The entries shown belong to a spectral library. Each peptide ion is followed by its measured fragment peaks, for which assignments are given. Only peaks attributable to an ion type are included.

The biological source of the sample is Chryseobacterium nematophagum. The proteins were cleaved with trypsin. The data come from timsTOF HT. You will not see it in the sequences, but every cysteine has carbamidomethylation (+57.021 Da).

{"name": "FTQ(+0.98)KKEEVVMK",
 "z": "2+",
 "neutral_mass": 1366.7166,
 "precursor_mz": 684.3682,
 "mz": [1367.728,1221.626,1220.654,1119.605,1101.601,1090.581,1062.591,991.508,990.569,973.521,973.493,892.449,862.476,763.396,734.371,675.357,616.338,602.801,560.310,506.261,377.223,360.154],
 "rel": [1.00,0.02,0.12,0.02,0.03,0.04,0.09,0.09,0.05,0.02,0.02,0.02,0.07,0.02,0.06,0.04,0.01,0.01,0.05,0.01,0.03,0.02],
 "label": ["precursor","b10","y10","y9","y9-18","b9","a9","b8","y8","y8-17","b8-18","b7","y7","b6","y6","precursor-18^2","b5-18","b10-17^2","y9^2","b4","y3","b3-18"]}
ID confidence: 99%